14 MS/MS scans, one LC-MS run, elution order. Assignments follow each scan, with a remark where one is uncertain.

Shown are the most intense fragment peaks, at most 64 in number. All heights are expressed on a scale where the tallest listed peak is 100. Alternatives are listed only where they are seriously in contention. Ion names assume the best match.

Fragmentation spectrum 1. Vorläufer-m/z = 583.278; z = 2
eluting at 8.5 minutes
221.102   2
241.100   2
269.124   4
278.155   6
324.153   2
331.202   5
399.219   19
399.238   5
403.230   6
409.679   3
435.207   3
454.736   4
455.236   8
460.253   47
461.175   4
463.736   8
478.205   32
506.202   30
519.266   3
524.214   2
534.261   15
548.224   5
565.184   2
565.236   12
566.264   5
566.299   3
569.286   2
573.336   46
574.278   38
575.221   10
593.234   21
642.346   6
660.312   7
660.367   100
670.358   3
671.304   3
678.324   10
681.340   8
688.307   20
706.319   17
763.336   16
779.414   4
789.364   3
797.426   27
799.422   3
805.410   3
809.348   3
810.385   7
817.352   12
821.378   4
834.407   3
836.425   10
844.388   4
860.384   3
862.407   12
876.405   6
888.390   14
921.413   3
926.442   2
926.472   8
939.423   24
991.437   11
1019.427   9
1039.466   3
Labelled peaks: {"y3": 403.230, "y4": 460.253, "y5": 573.336, "y6": 660.367, "y7": 797.426, "y7++": 399.219, "y8": 926.472, "y8++": 463.736, "b4": 506.202, "b5": 593.234, "b6": 706.319, "b7": 763.336, "b8": 862.407, "b9": 991.437, "y7-H2O": 779.414, "y8-H2O++": 454.736, "b5-H2O": 575.221, "b6-H2O": 688.307, "b8-H2O": 844.388, "a4": 478.205, "a5": 565.236, "a6": 678.324, "a8": 834.407, "prec-H2O++": 574.278}
Candidate: (pyro)-EQEHSIGVER
Assignment confidence: tentative, 40%
Competing matches: something unlisted (tentative, 60%)

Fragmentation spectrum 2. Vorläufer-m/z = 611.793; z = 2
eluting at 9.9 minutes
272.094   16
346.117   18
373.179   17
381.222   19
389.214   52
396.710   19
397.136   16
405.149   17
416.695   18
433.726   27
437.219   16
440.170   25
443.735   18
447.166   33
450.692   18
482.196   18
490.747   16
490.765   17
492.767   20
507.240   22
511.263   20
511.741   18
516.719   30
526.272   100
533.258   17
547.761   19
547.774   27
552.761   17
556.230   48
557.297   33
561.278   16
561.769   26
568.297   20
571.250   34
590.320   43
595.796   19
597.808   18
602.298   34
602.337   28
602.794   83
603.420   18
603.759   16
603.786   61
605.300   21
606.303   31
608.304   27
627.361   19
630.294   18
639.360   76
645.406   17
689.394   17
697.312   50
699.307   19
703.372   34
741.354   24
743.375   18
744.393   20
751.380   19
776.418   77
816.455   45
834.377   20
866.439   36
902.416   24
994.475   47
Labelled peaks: {"y3": 389.214, "y4": 526.272, "y5": 639.360, "y6": 776.418, "y9++": 561.278, "b4": 447.166, "b6": 697.312, "b7": 834.377, "y7-H2O++": 443.735, "y9-NH3++": 552.761, "prec-H2O++": 602.794, "GC(cam)Q internal": 346.117}
Candidate: TGC(cam)QHLHVDR
Assignment confidence: good, 95%
Explained intensity: 31%
Bonds covered: 5 of 9
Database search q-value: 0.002

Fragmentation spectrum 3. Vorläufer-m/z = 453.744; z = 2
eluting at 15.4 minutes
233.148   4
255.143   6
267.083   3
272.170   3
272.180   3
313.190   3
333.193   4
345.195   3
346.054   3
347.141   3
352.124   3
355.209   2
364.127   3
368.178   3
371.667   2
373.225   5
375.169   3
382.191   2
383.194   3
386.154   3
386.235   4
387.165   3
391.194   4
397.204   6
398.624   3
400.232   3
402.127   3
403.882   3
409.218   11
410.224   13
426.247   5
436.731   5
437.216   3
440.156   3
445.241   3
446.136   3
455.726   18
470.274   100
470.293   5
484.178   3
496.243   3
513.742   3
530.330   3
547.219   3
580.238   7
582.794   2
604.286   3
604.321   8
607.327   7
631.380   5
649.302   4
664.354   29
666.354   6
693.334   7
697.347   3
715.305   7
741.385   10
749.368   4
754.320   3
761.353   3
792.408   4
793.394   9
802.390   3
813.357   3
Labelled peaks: {"y2": 272.170, "y3": 373.225, "y4": 470.274, "y5": 607.327, "y6": 664.354, "y7": 793.394, "y7++": 397.204, "b4": 437.216, "y2-NH3": 255.143, "y3-H2O": 355.209, "a4": 409.218}
Candidate: LEGHPTPR
Assignment confidence: firm, 99%
Explained intensity: 45%
Bonds covered: 6 of 7
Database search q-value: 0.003

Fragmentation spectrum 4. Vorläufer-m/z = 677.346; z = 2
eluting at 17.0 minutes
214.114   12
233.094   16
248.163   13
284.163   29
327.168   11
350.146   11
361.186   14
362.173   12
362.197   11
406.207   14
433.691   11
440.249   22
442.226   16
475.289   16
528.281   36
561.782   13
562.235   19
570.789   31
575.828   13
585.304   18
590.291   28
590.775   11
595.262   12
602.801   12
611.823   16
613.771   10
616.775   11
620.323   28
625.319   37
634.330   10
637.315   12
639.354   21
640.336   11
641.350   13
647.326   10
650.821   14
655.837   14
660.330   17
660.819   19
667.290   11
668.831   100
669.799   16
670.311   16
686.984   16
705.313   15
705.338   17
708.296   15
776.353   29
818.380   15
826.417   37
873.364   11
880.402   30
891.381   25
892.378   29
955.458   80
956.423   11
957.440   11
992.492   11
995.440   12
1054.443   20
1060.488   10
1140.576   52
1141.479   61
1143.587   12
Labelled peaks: {"y2": 248.163, "y3": 362.197, "y4": 475.289, "y7": 826.417, "y8": 955.458, "y9": 1140.576, "y9++": 570.789, "y10++": 620.323, "b4": 528.281, "b5": 585.304, "b8": 992.492, "y9-H2O++": 561.782, "prec-NH3++": 668.831}
Candidate: NVK(cam)EGMYLNTK
Assignment confidence: fair, 75%
Competing matches: something unlisted (speculative, 25%)

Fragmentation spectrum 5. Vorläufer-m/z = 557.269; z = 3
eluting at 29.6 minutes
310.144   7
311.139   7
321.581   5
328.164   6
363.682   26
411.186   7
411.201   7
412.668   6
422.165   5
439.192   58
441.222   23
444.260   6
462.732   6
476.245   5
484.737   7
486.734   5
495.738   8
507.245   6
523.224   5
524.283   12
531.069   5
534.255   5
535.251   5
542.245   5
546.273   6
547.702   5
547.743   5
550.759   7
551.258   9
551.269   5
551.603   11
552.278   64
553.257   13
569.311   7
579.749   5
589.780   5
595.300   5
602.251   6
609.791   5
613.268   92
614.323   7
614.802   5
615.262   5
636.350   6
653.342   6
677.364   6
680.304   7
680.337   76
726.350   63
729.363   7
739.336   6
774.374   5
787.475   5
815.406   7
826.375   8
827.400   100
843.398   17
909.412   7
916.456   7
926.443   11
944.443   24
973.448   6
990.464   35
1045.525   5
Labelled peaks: {"y3": 441.222, "y5": 613.268, "y6": 726.350, "y6++": 363.682, "y7": 827.400, "y8": 990.464, "y8++": 495.738, "b3": 311.139, "b4": 439.192, "b5": 552.278, "b6": 680.337, "b7": 843.398, "b8": 944.443, "y8-NH3": 973.448, "y8-H2O++": 486.734, "y9-H2O++": 550.759, "y9-NH3++": 551.258, "b4-NH3": 422.165, "b5-NH3": 535.251, "b7-NH3": 826.375, "b8-H2O": 926.443, "b13-H2O++": 739.336, "a4": 411.201, "a5": 524.283, "a7": 815.406, "a8": 916.456, "prec-H2O+++": 551.269, "prec-NH3+++": 551.603}
Candidate: QAE(-h2o)QLQYTIGDHER
Assignment confidence: fair, 80%
Competing matches: something unlisted (speculative, 20%)

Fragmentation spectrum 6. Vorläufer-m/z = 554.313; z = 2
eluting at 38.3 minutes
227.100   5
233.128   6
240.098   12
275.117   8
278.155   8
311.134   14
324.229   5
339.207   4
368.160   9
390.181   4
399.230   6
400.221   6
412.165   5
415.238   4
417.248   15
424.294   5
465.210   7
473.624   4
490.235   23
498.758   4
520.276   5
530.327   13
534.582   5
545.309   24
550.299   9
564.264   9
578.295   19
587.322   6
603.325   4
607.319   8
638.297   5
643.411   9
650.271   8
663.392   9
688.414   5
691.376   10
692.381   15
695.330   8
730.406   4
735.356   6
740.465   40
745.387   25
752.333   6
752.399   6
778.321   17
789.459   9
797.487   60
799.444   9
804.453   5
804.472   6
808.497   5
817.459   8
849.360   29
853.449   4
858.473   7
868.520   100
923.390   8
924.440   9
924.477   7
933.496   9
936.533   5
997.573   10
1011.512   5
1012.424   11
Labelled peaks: {"y3": 417.248, "y4": 530.327, "y5": 643.411, "y6": 740.465, "y7": 797.487, "y8": 868.520, "b2": 240.098, "b3": 311.134, "b4": 368.160, "b5": 465.210, "b6": 578.295, "b7": 691.376, "b8": 804.453, "b9": 933.496, "y3-H2O": 399.230, "y3-NH3": 400.221, "a6": 550.299, "prec-H2O++": 545.309, "PLI internal": 324.229}
Candidate: QE(-h2o)AGPLIIER
Assignment confidence: good, 85%
Competing matches: something unlisted (speculative, 15%)
Explained intensity: 51%
Bonds covered: 8 of 9
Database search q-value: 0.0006

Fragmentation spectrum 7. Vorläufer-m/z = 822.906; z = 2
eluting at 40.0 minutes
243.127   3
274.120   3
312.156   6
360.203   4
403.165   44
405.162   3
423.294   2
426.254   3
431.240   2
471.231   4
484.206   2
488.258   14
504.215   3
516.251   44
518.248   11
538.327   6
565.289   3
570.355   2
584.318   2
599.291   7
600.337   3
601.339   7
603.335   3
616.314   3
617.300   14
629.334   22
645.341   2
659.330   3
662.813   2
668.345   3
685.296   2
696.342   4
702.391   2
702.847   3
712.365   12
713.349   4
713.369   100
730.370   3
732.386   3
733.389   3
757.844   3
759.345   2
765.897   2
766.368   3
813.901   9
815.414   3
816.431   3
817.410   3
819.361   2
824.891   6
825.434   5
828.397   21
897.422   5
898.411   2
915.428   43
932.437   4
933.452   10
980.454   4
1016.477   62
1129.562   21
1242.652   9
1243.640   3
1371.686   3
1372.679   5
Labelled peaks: {"y3": 360.203, "y4": 431.240, "y5": 488.258, "y6": 616.314, "y7": 713.369, "y8": 828.397, "y9": 915.428, "y10": 1016.477, "y11": 1129.562, "y11++": 565.289, "y12": 1242.652, "y13": 1371.686, "y14++": 766.368, "b2": 274.120, "b3": 403.165, "b4": 516.251, "b5": 629.334, "b6": 730.370, "b7": 817.410, "b8": 932.437, "y5-NH3": 471.231, "y6-NH3": 599.291, "y7-NH3": 696.342, "y9-H2O": 897.422, "y9-NH3": 898.411, "y14-NH3++": 757.844, "b6-H2O": 712.365, "a5": 601.339, "prec-H2O++": 813.901}
Candidate: IC(cam)ELLTSDPQGANAR
Assignment confidence: fair, 75%
Competing matches: something unlisted (speculative, 25%)

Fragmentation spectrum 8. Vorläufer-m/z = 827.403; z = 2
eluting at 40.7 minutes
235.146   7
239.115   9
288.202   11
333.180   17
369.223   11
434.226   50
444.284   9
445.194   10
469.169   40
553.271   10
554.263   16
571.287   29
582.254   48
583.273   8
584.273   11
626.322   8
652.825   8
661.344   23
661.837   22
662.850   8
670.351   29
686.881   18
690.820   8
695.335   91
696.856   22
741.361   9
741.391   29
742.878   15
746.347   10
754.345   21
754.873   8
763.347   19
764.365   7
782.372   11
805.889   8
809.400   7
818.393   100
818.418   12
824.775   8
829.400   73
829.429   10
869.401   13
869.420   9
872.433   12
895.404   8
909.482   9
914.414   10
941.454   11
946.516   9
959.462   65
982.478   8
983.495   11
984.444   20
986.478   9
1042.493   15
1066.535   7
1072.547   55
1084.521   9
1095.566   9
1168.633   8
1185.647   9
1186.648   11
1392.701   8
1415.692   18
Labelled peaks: nothing assigned
Candidate: no confident match

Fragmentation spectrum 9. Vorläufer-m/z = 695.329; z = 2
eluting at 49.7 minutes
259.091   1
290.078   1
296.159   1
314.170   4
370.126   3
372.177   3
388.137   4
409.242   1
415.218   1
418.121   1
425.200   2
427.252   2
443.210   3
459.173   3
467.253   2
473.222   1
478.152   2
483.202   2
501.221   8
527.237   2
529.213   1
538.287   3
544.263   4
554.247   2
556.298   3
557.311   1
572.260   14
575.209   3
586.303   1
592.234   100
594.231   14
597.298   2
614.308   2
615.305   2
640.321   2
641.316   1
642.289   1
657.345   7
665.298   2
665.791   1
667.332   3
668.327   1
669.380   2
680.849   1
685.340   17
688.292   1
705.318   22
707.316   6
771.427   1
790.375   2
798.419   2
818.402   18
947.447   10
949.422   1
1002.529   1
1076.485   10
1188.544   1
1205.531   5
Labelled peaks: nothing assigned
Candidate: unassigned

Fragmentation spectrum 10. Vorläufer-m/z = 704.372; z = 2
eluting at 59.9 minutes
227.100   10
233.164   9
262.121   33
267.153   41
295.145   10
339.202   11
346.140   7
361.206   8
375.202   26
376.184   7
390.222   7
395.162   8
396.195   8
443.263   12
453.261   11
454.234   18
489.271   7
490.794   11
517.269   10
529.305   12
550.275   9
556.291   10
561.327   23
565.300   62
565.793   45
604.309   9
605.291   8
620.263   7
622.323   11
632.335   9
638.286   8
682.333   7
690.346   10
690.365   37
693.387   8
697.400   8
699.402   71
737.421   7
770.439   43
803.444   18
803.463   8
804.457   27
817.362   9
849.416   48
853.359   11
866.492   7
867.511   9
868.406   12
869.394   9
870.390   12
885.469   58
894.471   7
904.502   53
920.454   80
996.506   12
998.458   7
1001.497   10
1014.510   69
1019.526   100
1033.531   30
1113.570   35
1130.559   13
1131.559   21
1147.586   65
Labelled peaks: nothing assigned
Candidate: unknown

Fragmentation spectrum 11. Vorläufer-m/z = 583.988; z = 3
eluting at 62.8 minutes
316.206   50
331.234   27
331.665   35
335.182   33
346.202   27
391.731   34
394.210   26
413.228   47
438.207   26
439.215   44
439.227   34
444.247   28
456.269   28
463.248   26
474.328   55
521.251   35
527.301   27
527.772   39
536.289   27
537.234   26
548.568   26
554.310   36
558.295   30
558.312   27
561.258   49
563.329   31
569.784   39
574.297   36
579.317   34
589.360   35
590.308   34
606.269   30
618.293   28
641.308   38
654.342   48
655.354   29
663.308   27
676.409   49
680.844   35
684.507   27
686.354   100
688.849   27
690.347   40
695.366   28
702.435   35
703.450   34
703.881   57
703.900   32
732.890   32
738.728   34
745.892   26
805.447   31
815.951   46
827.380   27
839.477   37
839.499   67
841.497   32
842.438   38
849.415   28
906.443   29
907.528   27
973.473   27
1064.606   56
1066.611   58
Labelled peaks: {"y4": 474.328, "y5": 589.360, "y6": 702.435, "y7": 839.499, "y9": 1064.606, "y11++": 654.342, "y12++": 703.881, "b5": 558.295, "b6": 686.354, "b13++": 745.892, "y12-NH3++": 695.366, "a3": 316.206}
Candidate: FT(-h2o)IVDQPQHIDTILK
Assignment confidence: good, 85%
Competing matches: something unlisted (speculative, 15%)
Explained intensity: 25%
Bonds covered: 9 of 14
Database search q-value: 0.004

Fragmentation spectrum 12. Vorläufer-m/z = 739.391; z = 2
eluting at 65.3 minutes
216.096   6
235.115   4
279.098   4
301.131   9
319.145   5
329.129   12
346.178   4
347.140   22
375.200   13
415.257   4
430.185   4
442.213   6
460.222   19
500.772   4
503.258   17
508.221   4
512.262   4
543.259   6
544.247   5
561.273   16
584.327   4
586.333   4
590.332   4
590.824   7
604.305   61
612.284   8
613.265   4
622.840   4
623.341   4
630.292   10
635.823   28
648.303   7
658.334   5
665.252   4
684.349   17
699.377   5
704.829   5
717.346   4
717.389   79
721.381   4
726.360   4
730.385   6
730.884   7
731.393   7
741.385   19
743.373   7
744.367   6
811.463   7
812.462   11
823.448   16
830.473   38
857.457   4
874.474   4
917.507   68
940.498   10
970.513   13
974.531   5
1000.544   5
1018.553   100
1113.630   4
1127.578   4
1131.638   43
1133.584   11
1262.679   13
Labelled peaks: nothing assigned
Candidate: no confident match

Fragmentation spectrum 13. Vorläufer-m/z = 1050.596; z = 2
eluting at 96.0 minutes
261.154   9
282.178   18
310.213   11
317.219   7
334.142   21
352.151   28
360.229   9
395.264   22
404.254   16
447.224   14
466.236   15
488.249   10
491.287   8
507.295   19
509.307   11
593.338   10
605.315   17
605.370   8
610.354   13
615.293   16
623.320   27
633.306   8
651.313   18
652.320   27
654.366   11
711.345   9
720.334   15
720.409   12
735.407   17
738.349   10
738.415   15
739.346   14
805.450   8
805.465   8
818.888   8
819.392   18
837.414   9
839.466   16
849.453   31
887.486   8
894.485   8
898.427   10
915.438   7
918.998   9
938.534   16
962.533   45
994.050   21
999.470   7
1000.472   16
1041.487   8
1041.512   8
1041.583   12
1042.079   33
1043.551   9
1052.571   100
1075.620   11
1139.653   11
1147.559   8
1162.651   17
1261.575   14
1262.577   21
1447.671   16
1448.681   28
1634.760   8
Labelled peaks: {"y3": 317.219, "b3": 282.178, "b4": 395.264, "b5": 509.307, "b6": 610.354, "b7": 738.415, "b8": 839.466, "b6-NH3": 593.338, "b7-H2O": 720.409, "prec-NH3++": 1041.583, "prec-NH3++ iso1": 1042.079}
Candidate: IPAINTQTASLINMISNAVK picked at isotope +1
Assignment confidence: tentative, 45%
Competing matches: something unlisted (tentative, 55%)

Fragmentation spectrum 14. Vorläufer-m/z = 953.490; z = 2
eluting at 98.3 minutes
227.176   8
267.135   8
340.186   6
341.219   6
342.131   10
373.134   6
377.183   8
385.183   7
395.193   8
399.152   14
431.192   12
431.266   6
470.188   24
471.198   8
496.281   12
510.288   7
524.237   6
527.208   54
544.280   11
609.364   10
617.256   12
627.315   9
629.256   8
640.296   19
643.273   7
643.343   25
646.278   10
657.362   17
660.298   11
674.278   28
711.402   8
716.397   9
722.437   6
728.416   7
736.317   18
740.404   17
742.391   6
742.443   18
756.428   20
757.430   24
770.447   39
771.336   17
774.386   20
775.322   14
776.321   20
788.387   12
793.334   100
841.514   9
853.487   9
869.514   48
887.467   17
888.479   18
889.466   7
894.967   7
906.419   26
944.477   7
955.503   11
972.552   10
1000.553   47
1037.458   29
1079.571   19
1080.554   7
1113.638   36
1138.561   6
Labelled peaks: {"y2": 267.135, "y3": 395.193, "y4": 524.237, "y6": 736.317, "y7": 793.334, "y8": 906.419, "y9": 1037.458, "b2": 227.176, "b4": 431.266, "b6": 657.362, "b7": 770.447, "b8": 869.514, "b9": 1000.553, "b10": 1113.638, "y3-H2O": 377.183, "y7-H2O": 775.322, "a8": 841.514, "prec-H2O++": 944.477, "PEL internal": 340.186, "PDE internal": 342.131, "DEQ internal": 373.134, "GPDE internal": 399.152, "FGPE internal": 431.192, "PDEQ internal": 470.188, "PDEQF internal": 617.256}
Candidate: IIFGPELVMLGPDEQFT
Assignment confidence: fair, 70%
Competing matches: LIFGPELVMLGPDEQFT (speculative, 30%)

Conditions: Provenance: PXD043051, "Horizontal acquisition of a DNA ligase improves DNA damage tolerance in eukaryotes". Species sampled: Adineta vaga. Conditions of this sample: material: whole animal soluble protein extract. The peptides result from digestion with trypsin. Acquired on timsTOF Pro.